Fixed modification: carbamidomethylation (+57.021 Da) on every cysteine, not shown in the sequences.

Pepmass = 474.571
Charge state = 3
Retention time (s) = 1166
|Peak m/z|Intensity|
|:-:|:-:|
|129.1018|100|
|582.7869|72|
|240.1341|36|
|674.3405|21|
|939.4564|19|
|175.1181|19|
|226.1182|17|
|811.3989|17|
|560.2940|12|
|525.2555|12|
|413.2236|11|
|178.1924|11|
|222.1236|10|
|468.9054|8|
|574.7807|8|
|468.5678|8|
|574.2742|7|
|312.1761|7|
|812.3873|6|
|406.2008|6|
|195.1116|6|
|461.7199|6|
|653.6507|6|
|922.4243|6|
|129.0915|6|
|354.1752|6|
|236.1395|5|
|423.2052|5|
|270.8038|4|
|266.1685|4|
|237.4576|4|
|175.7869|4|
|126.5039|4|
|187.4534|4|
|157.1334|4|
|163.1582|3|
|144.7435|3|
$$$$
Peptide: EKPQQHNFTHR
Assignment confidence: firm
PTMs: none
Elemental formula: C61H92N22O18
Monoisotopic mass: 1420.6960 Da
Explained intensity: 62%
Bonds covered: 8 of 10
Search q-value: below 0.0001
Protein match: Transducin beta-like protein 2 (TBL2, Q9Y4P3)
Measured neutral mass: 1420.691 Da
Order not shown by the fragments: E1-K2, P3-Q4
Ions assigned:
| m/z | ion |
|---|---|
| 175.1181 | y1 |
| 312.1761 | y2 |
| 413.2236 | y3 |
| 560.2940 | y4 |
| 674.3405 | y5 |
| 811.3989 | y6 |
| 406.2008 | y6++ |
| 939.4564 | y7 |
| 582.7869 | y9++ |
| 922.4243 | y7-NH3 |
| 461.7199 | y7-NH3++ |
| 525.2555 | y8-H2O++ |
| 574.2742 | y9-NH3++ |
| 240.1341 | b2-H2O |
| 423.2052 | b7-NH3++ |
| 468.5678 | parent-H2O+++ |
| 468.9054 | parent-NH3+++ |
| 226.1182 | int PQ |
| 354.1752 | int PQQ |
| 574.7807 | y9-NH3++ iso1 |

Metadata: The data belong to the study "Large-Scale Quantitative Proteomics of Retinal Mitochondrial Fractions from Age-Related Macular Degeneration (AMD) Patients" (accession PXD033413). Taxonomy: Homo sapiens. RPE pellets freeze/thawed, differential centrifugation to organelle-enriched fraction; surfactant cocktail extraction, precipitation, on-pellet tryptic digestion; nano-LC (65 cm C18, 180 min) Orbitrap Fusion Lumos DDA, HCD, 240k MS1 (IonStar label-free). Proteolysis was carried out with trypsin. The measurements were made on Orbitrap Fusion Lumos.